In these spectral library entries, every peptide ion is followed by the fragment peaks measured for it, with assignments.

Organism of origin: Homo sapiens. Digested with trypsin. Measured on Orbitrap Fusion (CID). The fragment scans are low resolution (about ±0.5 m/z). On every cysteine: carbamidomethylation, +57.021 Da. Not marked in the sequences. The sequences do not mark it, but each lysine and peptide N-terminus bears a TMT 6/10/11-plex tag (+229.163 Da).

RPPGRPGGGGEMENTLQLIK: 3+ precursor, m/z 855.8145
(344.19;19)
(376.25;27) (y1)
(377.19;4) (y1 M+1)
(386.22;24) (b1)
(489.37;12) (y2)
(600.97;4)
(602.38;17) (y3)
(611.40;5)
(615.92;9)
(624.47;19) (b11(2+))
(693.16;5)
(694.13;6)
(730.45;13) (y4)
(732.29;8)
(745.79;10)
(748.12;4)
(754.48;19) (b13(2+))
(758.72;5)
(767.95;5)
(771.32;5)
(774.35;4)
(777.35;4)
(782.90;4)
(785.67;4)
(797.48;7)
(798.32;9)
(802.21;33)
(803.52;19)
(804.41;6)
(807.00;4)
(811.59;6) (b14(2+))
(814.53;4)
(818.13;4)
(820.27;5)
(823.05;12)
(824.35;11)
(827.49;10)
(830.25;8)
(831.50;5)
(832.57;5)
(834.67;16)
(835.72;15)
(836.76;14)
(837.93;9)
(839.53;7)
(841.07;35)
(841.89;22)
(843.46;11) (y5)
(844.59;19)
(850.02;39) (precursor-18(3+))
(862.04;5) (b15(2+))
(877.09;6)
(878.06;9) (y15-18(2+))
(891.06;5)
(901.64;8)
(904.30;8)
(910.36;8)
(913.05;6)
(917.16;5)
(918.20;10)
(952.62;5)
(959.73;11)
(962.11;6)
(964.96;10) (y16(2+))
(965.91;6)
(972.28;4)
(974.08;11)
(979.09;5)
(982.62;12) (b17(2+))
(993.59;10) (y17(2+))
(1017.37;5)
(1018.55;4)
(1025.13;8)
(1030.75;8)
(1039.16;16) (b18(2+))
(1058.69;15) (y7)
(1081.84;30) (y19-18(2+))
(1082.81;10)
(1085.12;5)
(1087.64;5)
(1090.50;100) (y19(2+))
(1091.11;59)
(1092.06;6)
(1095.61;25) (b19(2+))
(1096.41;5)
(1104.67;10)
(1120.04;5)
(1165.42;4)
(1168.82;12)
(1175.77;5)
(1181.36;6)
(1187.51;4) (y8)
(1189.12;5)
(1196.15;17)
(1197.16;24)
(1204.77;36)
(1205.87;77)
(1206.59;24)
(1318.70;8) (y9)
(1772.58;4)
Certainty: 0.99

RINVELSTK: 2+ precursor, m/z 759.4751
(230.22;4)
(344.26;8)
(376.24;8) (y1)
(386.24;5) (b1)
(433.21;3)
(434.19;3)
(477.33;8) (y2)
(502.41;3)
(530.18;8)
(546.26;3)
(564.28;8) (y3)
(602.37;4)
(603.32;5)
(658.36;8)
(659.27;3)
(660.34;6) (y4-17)
(673.20;7)
(677.41;25) (y4)
(678.28;5) (y4 M+1)
(681.12;11)
(682.16;14)
(684.32;4)
(696.87;3)
(702.48;4)
(703.91;5)
(704.82;3)
(705.49;4)
(712.50;3) (b4)
(713.38;3)
(715.33;5)
(719.16;8)
(722.53;3)
(727.49;8)
(728.29;8)
(729.53;8)
(730.48;4)
(732.30;5)
(733.01;3)
(737.46;18)
(738.32;12)
(739.25;5)
(741.42;18)
(742.30;6)
(743.94;13)
(745.19;5)
(746.33;6)
(748.01;11)
(750.82;100) (precursor-18(2+))
(752.82;3)
(774.02;7)
(784.16;3)
(790.41;3)
(797.87;3)
(798.92;3)
(801.96;4)
(805.18;13)
(806.50;8) (y5)
(809.03;4)
(823.98;3)
(824.73;3)
(825.70;4)
(836.06;7)
(841.47;18) (b5)
(842.38;5) (b5 M+1)
(844.73;19)
(845.93;4)
(850.96;3)
(851.65;4)
(871.40;7)
(879.96;3)
(885.68;3)
(890.07;3)
(895.60;3)
(910.12;3)
(954.42;6)
(960.96;5)
(964.90;3)
(988.46;10)
(990.91;6)
(996.61;30)
(997.34;6)
(1002.34;6)
(1003.42;4)
(1006.35;9)
(1019.53;6) (y7)
(1023.56;3) (b7-18)
(1041.58;5) (b7)
(1124.62;3) (b8-18)
(1132.55;20) (y8)
(1142.71;7) (b8)
(1160.70;8)
(1288.69;8)
(1345.83;5)
(1346.70;7)
(1359.78;3)
(1360.81;15)
(1361.72;13)
(1362.74;13)
(1363.75;38)
(1364.85;3)
Certainty: 0.99

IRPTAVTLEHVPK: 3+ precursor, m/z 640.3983
(209.11;2)
(230.20;7)
(231.06;2)
(237.15;4)
(315.23;2) (a1)
(331.18;4)
(343.19;3) (b1)
(376.21;4) (y1)
(377.15;3)
(432.14;2)
(459.20;9)
(460.12;5)
(463.20;6)
(464.21;3)
(465.63;2)
(473.27;86) (y2)
(474.27;11) (y2 M+1)
(526.78;2) (y7(2+))
(530.89;3)
(532.33;3)
(541.35;3) (b8(2+))
(550.19;5)
(551.05;2)
(551.85;2)
(562.77;3)
(572.33;5) (y3)
(591.72;2)
(598.54;2)
(603.30;2)
(605.90;27) (b9(2+))
(608.28;6)
(613.26;4)
(618.31;3)
(619.48;3)
(625.53;3)
(626.42;3)
(631.39;21)
(634.60;6)
(635.62;2)
(647.08;2)
(649.32;5)
(650.35;2)
(652.46;2)
(660.65;5)
(663.98;2)
(665.32;2)
(667.70;3)
(674.47;74) (b10(2+))
(675.48;4)
(678.51;2)
(680.77;4)
(681.82;4)
(685.34;5)
(686.77;2)
(689.91;2)
(699.42;2)
(701.16;3)
(701.97;3)
(703.45;1)
(709.84;11)
(711.04;2)
(712.00;2)
(715.04;5)
(721.81;2)
(723.93;100) (b11(2+))
(724.95;4)
(729.34;2)
(730.38;3)
(733.82;2)
(740.30;6)
(744.19;3)
(748.36;2)
(753.46;3)
(754.21;2)
(761.05;2)
(780.53;2)
(789.21;2)
(790.00;1)
(791.29;2)
(817.33;3)
(820.51;12) (y5-18)
(821.55;9)
(826.08;3)
(850.45;2)
(883.05;4)
(903.39;2)
(904.41;2)
(925.62;3)
(932.44;4)
(936.37;2)
(937.52;7)
(949.36;2)
(1050.61;3)
(1121.46;2)
(1122.61;13)
(1123.54;4)
(1124.64;7)
(1125.57;5)
(1210.66;11) (b9)
(1211.67;2) (b9 M+1)
Certainty: 0.98

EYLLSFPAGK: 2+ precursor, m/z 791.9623
(359.09;12) (b1)
(376.18;27) (y1)
(377.19;10)
(400.28;6)
(433.17;11) (y2)
(456.61;7)
(463.46;5)
(473.24;5)
(514.27;7)
(522.17;16) (b2)
(561.32;7)
(582.82;5)
(591.43;10)
(600.41;8)
(601.33;100) (y4)
(607.20;6)
(635.30;30) (b3)
(643.30;8)
(649.17;5)
(680.91;6)
(685.78;8)
(687.64;7)
(706.03;9)
(708.76;7)
(712.75;5)
(714.13;9)
(736.46;7)
(738.64;5)
(745.73;5)
(748.43;88) (y5 or b4)
(749.23;15)
(752.37;6)
(753.89;9)
(759.85;12)
(760.60;11)
(765.77;5)
(770.09;13)
(772.47;6)
(775.57;15)
(777.28;9)
(779.50;15)
(780.35;15)
(783.01;47) (precursor-18(2+))
(783.91;5)
(803.41;10)
(805.70;13)
(808.20;10)
(813.36;7)
(817.42;13) (b5-18 or y6-18)
(825.04;6)
(825.75;7)
(827.73;18)
(832.05;17)
(835.47;98) (y6)
(836.29;19) (y6 M+1)
(838.53;29)
(842.28;16)
(845.33;12)
(849.22;6)
(855.39;11)
(860.60;14)
(864.47;6)
(866.46;18)
(874.14;12)
(877.68;11)
(879.74;6)
(889.04;13)
(894.69;9)
(903.66;14)
(904.29;6)
(916.44;10)
(923.30;6)
(932.30;8)
(936.23;12)
(944.37;6)
(948.56;32) (y7)
(949.33;6)
(954.37;10)
(964.46;38) (b6-18)
(965.24;6)
(982.51;34) (b6)
(1008.21;13)
(1010.04;11)
(1012.23;14)
(1015.40;12)
(1020.26;10)
(1045.37;9)
(1061.57;16) (y8 or b7-18)
(1100.32;5)
(1206.45;8)
(1207.65;18) (b9)
(1220.05;25)
(1224.63;21) (y9)
(1225.51;6) (y9 M+1)
(1252.74;12)
(1353.75;7)
(1425.83;20)
(1426.68;21)
(1427.75;27)
(1428.72;13)
Certainty: 0.99

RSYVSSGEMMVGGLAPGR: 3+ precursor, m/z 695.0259
(230.21;8)
(329.15;12) (y3)
(376.32;9)
(400.21;11) (y4)
(479.87;5)
(504.16;5)
(509.26;6)
(513.35;5) (y5)
(534.25;6)
(548.22;39) (b8(2+))
(548.92;8)
(570.31;19) (y6)
(612.01;15)
(613.84;43) (b9(2+))
(616.99;9)
(627.38;78) (y7)
(628.28;15) (y7 M+1)
(641.10;7)
(646.43;9)
(651.65;9)
(654.24;5)
(659.07;7)
(663.02;14)
(663.99;7)
(665.14;9)
(665.90;6)
(667.82;9)
(670.79;13)
(672.58;5)
(673.62;7)
(674.59;5)
(675.35;5)
(676.99;9)
(678.07;6)
(679.34;100) (b10(2+))
(680.51;21)
(681.31;10)
(682.62;8)
(683.68;6)
(685.87;13)
(686.48;18)
(689.29;20) (precursor-18(3+))
(700.66;6)
(715.00;8)
(716.20;10)
(719.11;6)
(720.68;5)
(725.04;6)
(726.44;45) (y8)
(727.47;7) (y8 M+1)
(728.82;62) (b11(2+))
(729.54;11)
(733.37;6)
(735.39;11) (b4)
(737.31;6)
(740.28;5)
(741.94;9)
(746.33;12)
(748.01;7)
(757.46;30) (b12(2+))
(758.53;7)
(760.93;6)
(769.24;10)
(770.38;5)
(775.11;7)
(780.77;5)
(785.07;5)
(785.98;21) (b13(2+))
(787.21;6)
(794.18;6)
(801.95;5)
(804.78;5)
(814.16;5)
(829.35;11)
(833.74;5)
(837.74;5)
(842.40;21) (b14(2+))
(843.16;12)
(846.29;21)
(847.16;7)
(854.88;5)
(857.45;23) (y9)
(861.48;8)
(863.66;7)
(870.99;16)
(875.14;5)
(876.38;5)
(877.96;41) (b15(2+))
(878.69;6)
(897.66;5)
(927.67;8)
(954.88;8)
(955.96;5)
(963.99;32)
(965.08;26)
(973.54;11)
(988.42;10) (y10)
(1014.71;7)
(1095.57;9) (b8)
(1226.45;8) (b9)
Certainty: 0.99